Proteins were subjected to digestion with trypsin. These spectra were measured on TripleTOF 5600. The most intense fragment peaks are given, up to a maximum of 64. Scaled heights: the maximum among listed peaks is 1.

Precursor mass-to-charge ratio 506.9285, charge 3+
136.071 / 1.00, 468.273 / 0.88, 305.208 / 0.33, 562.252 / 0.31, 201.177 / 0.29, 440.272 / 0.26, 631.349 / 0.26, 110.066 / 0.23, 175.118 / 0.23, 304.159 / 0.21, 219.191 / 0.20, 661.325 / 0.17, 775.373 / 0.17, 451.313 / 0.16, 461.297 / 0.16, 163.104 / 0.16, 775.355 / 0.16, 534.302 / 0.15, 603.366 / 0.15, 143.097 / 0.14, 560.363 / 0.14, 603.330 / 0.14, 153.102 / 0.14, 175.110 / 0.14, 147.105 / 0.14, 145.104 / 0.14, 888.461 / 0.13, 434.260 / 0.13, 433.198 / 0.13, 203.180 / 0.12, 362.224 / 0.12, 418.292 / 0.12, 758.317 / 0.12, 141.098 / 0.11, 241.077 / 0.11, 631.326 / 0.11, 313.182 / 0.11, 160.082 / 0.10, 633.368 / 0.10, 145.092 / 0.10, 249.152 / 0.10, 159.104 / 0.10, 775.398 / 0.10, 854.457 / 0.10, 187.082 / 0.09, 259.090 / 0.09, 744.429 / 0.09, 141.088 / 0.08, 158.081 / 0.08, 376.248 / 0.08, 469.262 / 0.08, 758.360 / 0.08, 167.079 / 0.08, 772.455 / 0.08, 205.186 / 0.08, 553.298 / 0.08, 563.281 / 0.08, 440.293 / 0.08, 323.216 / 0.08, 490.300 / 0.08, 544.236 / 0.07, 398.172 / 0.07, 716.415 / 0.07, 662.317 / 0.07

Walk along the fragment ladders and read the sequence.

Converting the precursor at m/z 506.9285 (3+) to neutral mass gives 1517.764 Da.

y series (read from the C-terminus; start 19.018, water plus a proton):
y1 175.118: +156.100 = R
y2 304.159: +129.041 = E
y3 433.198: +129.039 = E
y4 562.252: +129.054 = E
y5 661.325: +99.073 = V
y6 775.355: +114.030 = N
Last y ion to MH+: 743.42 = a gap of unknown composition

b fragments, read from the N-terminus, starting with one proton (1.007):
b1 468.273: +467.266 = Y with the terminal +304.21
b2 631.349: +163.076 = Y
b3 744.429: +113.080 = L/I

(itraq8)-YYLNVEEER is the matched peptide, and its calculated mass is 1517.767 Da. The mass differences alone cannot distinguish L from I.

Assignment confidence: 99%
Peaks accounted for: 175.118 (y1), 304.159 (y2), 433.198 (y3), 440.272 (a1), 468.273 (b1), 544.236 (y4-H2O), 562.252 (y4), 631.349 (b2), 661.325 (y5), 716.415 (a3), 744.429 (b3), 758.317 (y6-NH3), 775.355 (y6)